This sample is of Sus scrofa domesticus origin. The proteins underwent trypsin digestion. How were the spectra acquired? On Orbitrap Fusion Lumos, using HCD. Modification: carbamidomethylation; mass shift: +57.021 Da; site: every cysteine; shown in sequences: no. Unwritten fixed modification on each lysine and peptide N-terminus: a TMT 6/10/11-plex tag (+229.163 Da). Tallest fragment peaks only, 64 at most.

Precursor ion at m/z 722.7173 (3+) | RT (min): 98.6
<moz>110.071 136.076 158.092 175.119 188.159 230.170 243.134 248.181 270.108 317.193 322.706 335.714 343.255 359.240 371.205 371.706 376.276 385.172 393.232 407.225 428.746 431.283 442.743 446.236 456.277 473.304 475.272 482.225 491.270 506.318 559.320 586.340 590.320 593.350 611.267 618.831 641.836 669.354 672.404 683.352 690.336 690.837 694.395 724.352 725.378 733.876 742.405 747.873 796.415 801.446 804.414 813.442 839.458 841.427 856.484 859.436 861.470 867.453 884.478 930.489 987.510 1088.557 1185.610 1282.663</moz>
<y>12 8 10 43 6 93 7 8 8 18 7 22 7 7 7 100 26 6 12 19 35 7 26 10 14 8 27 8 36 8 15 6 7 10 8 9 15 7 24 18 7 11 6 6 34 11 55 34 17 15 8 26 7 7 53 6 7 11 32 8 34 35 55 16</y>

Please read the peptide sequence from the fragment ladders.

The neutral mass calculated from the precursor m/z 722.7173 and charge 3+ is 2165.130 Da.

y-ion series, C-terminus onward, starting at 19.018 (water plus a proton):
y1 175.119: +156.101 = R
y3 317.193: +142.074 = tentatively A + A
y4 446.236: +129.043 = E
y5 559.320: +113.084 = L/I
y6 672.404: +113.084 = L/I
y7 801.446: +129.042 = E
y8 930.489: +129.043 = E
y9 987.510: +57.021 = G
y10 1088.557: +101.047 = T
y11 1185.610: +97.053 = P
y12 1282.663: +97.053 = P
From the final y ion to the whole peptide (MH+): 883.47 = a gap (residues unknown)

Beginning at a proton (1.007), read the b ions from the N-terminus:
b2 473.304: +472.297 = a gap consistent with R + S, after taking off the terminal +229.16
b 742.405: +269.101 = a gap (residues unknown)
b 813.442: +71.037 = A
b 884.478: +71.036 = A

That gives <472.297><269.101>AAPPTGEELLE<142.074>R; these steps do not settle the rest. Mass does not tell L from I, so L stands for either.

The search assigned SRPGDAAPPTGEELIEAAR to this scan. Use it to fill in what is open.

472.297 = (+229.16)-SR (calculated 472.296)
269.101 = PGD (calculated 269.101)
142.074 = AA (calculated 142.074)
Its calculated mass is 2165.128 Da, and the precursor gives 2165.130.

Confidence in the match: 99%
Interpreted peaks: {"158.092": "y1-NH3", "175.119": "y1", "230.170": "whole tag", "243.134": "int EL", "270.108": "int PGD", "317.193": "y3", "371.706": "b5^2", "385.172": "int PTGE", "407.225": "b6^2", "442.743": "b7^2", "446.236": "y4", "456.277": "b2-NH3", "473.304": "b2", "482.225": "int PPTGE", "491.270": "b8^2", "559.320": "y5", "590.320": "b10^2", "611.267": "int PPTGEE", "618.831": "b11^2", "641.836": "y12^2", "672.404": "y6", "683.352": "b12^2", "725.378": "b5-NH3", "742.405": "b5", "747.873": "b13^2", "796.415": "b6-NH3", "801.446": "y7", "804.414": "b14^2", "813.442": "b6", "856.484": "a7", "867.453": "b7-NH3", "884.478": "b7", "930.489": "y8", "987.510": "y9", "1088.557": "y10", "1185.610": "y11", "1282.663": "y12"}